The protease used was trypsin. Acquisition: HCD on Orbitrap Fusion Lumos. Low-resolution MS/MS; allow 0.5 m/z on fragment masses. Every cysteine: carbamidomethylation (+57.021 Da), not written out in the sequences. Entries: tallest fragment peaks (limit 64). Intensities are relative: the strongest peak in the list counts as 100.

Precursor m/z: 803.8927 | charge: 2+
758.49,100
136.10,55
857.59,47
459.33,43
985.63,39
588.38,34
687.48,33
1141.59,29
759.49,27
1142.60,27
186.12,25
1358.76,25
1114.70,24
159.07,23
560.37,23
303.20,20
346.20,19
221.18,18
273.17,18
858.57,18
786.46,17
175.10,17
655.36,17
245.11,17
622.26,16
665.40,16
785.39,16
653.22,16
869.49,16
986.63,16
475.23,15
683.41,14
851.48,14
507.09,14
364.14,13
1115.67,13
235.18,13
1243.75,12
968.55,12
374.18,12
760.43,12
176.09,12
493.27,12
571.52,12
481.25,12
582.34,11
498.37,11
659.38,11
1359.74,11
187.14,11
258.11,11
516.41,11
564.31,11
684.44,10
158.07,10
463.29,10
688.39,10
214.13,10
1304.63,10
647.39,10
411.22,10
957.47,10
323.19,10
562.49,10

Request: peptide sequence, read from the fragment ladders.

Taking the precursor at m/z 803.8927 with its charge of 2+, we get a neutral mass of 1605.771 Da.

y series from the C-terminal end, starting value H2O + H+ (19.018):
y1 175.10: +156.08 = R
y ion 303.20: +128.10 = a gap (could be K/Q, or A + G, in either order)
y ion 459.33: +156.13 = a gap (could be R, or G + V, in either order)
y ion 588.38: +129.05 = E
y ion 687.48: +99.10 = V
y ion 758.49: +71.01 = A
y ion 857.59: +99.10 = V
y ion 985.63: +128.04 = K/Q
y ion 1114.70: +129.07 = E
y ion 1243.75: +129.05 = E
y ion 1358.76: +115.01 = D
End of the y ladder to MH+: 248.02 = a gap (could be F + T, or M(+15.99) + T, in either order)

b ions in order from the N-terminus, measured from a proton (1.007):
b ion 364.14: +363.13 = a gap, not read here
b ion 493.27: +129.13 = E
b ion 622.26: +128.99 = E
b ion 1304.63: +682.37 = a gap, not read here
Interval from the last b ion to the full peptide (MH+ less H2O): 284.14 = a gap (could be F + H, or H + M(+15.99), or K/Q + R, in either order)

From these steps alone: <gap 248.02>DEE(K/Q)VAVE<gap 156.13><gap 128.10>R.

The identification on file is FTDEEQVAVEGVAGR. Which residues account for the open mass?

The gap of 248.02 is FT, calculated 248.116.
The gap of 156.13 is GV, calculated 156.090.
The gap of 128.10 is AG, calculated 128.059.
Whole peptide: calculated 1605.763 Da, measured 1605.771.

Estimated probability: 0.99
Fragment matches: 175.10 y1, 303.20 y3, 459.33 y5, 588.38 y6, 687.48 y7, 758.49 y8, 857.59 y9, 985.63 y10, 1114.70 y11, 1243.75 y12, 1358.76 y13, 364.14 b3, 493.27 b4, 622.26 b5, 1304.63 b12, 214.13 y2-H2O, 968.55 y10-NH3, 346.20 b3-H2O, 475.23 b4-H2O, 221.18 a2, 688.39 y7 isotope, 759.49 y8 isotope, 858.57 y9 isotope, 986.63 y10 isotope, 1115.67 y11 isotope, 1359.74 y13 isotope